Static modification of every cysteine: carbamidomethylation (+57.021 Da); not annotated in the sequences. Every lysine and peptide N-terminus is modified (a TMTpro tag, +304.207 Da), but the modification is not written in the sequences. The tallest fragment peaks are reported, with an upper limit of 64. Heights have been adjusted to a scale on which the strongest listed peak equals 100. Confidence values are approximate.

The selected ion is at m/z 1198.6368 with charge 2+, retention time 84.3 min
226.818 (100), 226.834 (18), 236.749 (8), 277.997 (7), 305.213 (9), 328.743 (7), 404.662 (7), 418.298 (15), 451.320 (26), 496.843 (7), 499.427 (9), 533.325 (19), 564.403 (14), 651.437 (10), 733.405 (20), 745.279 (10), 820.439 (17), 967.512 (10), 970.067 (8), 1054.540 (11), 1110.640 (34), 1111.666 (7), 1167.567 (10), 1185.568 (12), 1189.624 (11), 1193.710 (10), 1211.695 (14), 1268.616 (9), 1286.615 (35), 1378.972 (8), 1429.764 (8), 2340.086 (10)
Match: IDAESFSMTPTFNSLK
Confidence: confident, 99%
Intensity explained: 57%; Bond coverage: 11 of 15; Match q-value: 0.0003; Protein's organism: Bdellovibrio bacteriovorus; Residues whose order the peaks leave open: A3-E4, P10-N13
Identified fragments:
1286.615	b9
1110.640	y7
451.320	y1
733.405	b4
533.325	b2
820.439	b5
418.298	b1
1211.695	y8
564.403	y2
1185.568	b8
1054.540	b7
1189.624	prec-18^2
651.437	y3
1167.567	b8-18
967.512	b6
1268.616	b9-18
305.213	intact tag
1429.764	y10

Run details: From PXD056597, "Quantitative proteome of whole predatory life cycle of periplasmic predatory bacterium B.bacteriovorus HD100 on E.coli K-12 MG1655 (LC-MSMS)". This one is from Bdellovibrio bacteriovorus HD100. Recorded for this sample: strain: HD100 and K-12 MG1655; material: cell pellet; genotype: wild type; medium: Ca/HEPES buffer. The sample was digested using trypsin. Instrument of acquisition: Orbitrap Fusion Lumos.